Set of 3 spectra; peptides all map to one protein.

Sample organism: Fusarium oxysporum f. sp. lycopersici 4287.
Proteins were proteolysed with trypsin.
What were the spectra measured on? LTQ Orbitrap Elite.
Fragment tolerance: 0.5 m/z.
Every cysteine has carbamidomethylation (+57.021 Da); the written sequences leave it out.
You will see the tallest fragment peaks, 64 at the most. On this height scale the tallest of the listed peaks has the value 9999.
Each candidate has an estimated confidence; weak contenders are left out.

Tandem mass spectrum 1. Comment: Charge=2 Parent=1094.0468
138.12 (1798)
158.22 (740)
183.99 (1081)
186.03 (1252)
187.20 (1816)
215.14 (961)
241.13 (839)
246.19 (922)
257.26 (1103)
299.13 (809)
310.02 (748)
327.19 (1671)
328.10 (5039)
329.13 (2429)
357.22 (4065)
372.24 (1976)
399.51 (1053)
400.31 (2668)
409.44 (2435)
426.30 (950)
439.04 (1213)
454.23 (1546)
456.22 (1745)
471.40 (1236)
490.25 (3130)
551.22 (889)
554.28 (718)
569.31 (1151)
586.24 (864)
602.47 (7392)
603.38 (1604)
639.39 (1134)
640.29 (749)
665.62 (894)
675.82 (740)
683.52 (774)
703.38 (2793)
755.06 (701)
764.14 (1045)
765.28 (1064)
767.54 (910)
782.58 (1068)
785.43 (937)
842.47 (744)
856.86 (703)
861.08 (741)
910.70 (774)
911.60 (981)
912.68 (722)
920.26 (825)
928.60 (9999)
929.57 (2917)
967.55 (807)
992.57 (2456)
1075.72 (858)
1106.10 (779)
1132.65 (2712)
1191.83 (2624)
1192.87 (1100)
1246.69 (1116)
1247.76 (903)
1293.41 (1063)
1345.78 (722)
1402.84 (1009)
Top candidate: TLNAADAQGVNGFPQTPMQVK - firm, 99%
What each peak is: y8 at 928.60, y5 at 602.47, y3-NH3 at 357.22, y8 iso1 at 929.57, y6 at 703.38, y10 at 1132.65, b4 at 400.31, a4 at 372.24, a2 at 187.20, y5 iso1 at 603.38, b5-NH3 at 454.23, b5 at 471.40, b6-NH3 at 569.31, b7-H2O at 639.39, y11 at 1246.69, y13 at 1402.84, y8-NH3 at 911.60, b2 at 215.14, b8 at 785.43, y2 at 246.19, b8-H2O at 767.54, y11 iso1 at 1247.76, b6 at 586.24, y9 at 1075.72, y8-H2O at 910.70, b9 at 842.47, y8-NH3 iso1 at 912.68, y12 at 1345.78

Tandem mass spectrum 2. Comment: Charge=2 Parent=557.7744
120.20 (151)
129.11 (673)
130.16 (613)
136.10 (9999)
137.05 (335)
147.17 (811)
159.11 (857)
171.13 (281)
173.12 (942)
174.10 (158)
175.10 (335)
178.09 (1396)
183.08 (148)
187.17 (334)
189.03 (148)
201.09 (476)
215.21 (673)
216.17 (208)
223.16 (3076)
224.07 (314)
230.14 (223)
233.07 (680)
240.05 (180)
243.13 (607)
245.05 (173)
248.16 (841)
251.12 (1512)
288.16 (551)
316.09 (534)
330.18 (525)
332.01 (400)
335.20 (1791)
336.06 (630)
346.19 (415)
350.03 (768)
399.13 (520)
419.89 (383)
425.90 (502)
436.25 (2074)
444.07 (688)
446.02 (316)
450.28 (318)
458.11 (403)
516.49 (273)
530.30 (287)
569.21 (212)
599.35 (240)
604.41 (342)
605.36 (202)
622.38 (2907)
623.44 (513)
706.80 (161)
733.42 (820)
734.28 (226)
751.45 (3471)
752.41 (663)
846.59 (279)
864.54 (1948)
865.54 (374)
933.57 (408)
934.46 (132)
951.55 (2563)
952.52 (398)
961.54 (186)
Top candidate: YSIEWTSTK - firm, 99%
What each peak is: y6 at 751.45, a2 at 223.16, y5 at 622.38, y8 at 951.55, y4 at 436.25, y7 at 864.54, y3 at 335.20, b2 at 251.12, imm. W at 159.11, y2 at 248.16, y6-H2O at 733.42, y1 at 147.17, b2-H2O at 233.07, y1-H2O at 129.11, y5 iso1 at 623.44, b3-H2O at 346.19, y8-H2O at 933.57, y8 iso1 at 952.52, y7 iso1 at 865.54, y5-H2O at 604.41, y6-H2O iso1 at 734.28, y2-H2O at 230.14

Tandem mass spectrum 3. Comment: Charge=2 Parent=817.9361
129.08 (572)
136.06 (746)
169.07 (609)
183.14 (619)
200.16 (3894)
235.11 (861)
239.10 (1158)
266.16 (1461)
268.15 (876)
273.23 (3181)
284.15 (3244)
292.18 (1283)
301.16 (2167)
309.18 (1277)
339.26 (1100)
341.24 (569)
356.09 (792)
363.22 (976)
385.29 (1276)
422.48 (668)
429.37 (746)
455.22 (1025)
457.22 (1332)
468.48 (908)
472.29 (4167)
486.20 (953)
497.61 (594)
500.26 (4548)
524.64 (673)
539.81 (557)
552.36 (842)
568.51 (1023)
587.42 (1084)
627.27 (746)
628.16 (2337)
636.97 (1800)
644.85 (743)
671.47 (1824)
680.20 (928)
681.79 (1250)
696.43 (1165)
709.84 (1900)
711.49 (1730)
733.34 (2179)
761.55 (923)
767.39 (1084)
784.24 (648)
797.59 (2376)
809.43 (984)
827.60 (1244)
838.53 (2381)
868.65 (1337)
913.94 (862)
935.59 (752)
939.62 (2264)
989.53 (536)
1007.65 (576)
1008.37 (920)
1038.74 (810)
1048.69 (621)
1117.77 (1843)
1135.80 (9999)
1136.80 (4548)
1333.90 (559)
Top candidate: AQYHPVAAPLTTTHK - firm, 99%
What each peak is: y11 at 1135.80, b4 at 500.26, y11 iso1 at 1136.80, a4 at 472.29, b2 at 200.16, y2 at 284.15, b8 at 838.53, y7 at 797.59, y9 at 939.62, y11-H2O at 1117.77, y12^2 at 636.97, y2-H2O at 266.16, y8 at 868.65, y3 at 385.29, b6 at 696.43, y5 at 587.42, b7 at 767.39, y11^2 at 568.51, b3 at 363.22, b9^2 or y4-H2O at 468.48, y10 at 1038.74, b9 at 935.59, imm. Y at 136.06, b10 at 1048.69, b2-NH3 at 183.14, y1-H2O at 129.08, b13-H2O at 1333.90

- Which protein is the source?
  Crh-like protein (FOXG_05950, A0A0J9WLB1).

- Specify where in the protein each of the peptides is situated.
  AQYHPVAAPLTTTHK (150-164), YSIEWTSTK (165-173), TLNAADAQGVNGFPQTPMQVK (185-205).

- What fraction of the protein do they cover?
  covered=45; length=429 residues; coverage=10%